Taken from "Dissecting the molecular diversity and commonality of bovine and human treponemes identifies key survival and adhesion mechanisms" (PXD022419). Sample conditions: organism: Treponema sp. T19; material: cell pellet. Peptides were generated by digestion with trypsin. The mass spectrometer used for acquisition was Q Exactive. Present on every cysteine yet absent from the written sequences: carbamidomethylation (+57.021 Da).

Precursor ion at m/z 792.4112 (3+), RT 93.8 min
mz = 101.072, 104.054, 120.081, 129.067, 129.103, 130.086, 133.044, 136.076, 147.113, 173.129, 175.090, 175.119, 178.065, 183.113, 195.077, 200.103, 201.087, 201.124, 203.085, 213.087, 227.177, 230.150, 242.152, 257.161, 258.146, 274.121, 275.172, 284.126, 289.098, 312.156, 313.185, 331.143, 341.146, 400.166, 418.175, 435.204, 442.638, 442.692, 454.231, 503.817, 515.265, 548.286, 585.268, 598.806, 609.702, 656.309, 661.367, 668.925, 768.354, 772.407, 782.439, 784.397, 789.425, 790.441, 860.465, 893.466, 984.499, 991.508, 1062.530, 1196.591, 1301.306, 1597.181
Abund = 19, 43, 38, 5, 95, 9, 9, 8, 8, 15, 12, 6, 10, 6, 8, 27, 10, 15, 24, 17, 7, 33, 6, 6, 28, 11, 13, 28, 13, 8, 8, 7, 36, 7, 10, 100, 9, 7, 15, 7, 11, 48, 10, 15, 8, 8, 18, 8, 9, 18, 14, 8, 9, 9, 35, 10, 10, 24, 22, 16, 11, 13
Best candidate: VTKPENLMAETVAMAQLICQK
Probability: 99%
Mods: only the fixed ones
Elemental formula: C101H175N27O32S3
Bonds covered: 12 of 20
Protein: 3-hydroxybutyryl-CoA dehydratase (HMPREF9195_00257, A0AA87TFH5)
Peaks accounted for:
101.072,imm. Q
104.054,imm. M
129.103,y_1-H2O
130.086,y_1-NH3
133.044,imm. C(cam)
147.113,y_1
173.129,a_2
175.090,int MA-CO
183.113,b_2-H2O
200.103,int AQ
201.087,int AE
201.124,b_2
203.085,int MA
227.177,int LI
230.150,int TK
257.161,y_2-H2O
258.146,y_2-NH3
274.121,int IC
275.172,y_2
289.098,int CQ
313.185,int AQL
331.143,int MAQ
341.146,int PEN
418.175,y_3-NH3
435.204,y_3
454.231,int PENL
515.265,int QLIC
548.286,y_4
585.268,int PENLM
598.806,b_11-H2O++
656.309,int PENLMA
661.367,y_5
772.407,y_6-NH3
782.439,b_7
789.425,y_6
860.465,y_7
984.499,b_9
991.508,y_8
1062.530,y_9
1196.591,b_11-H2O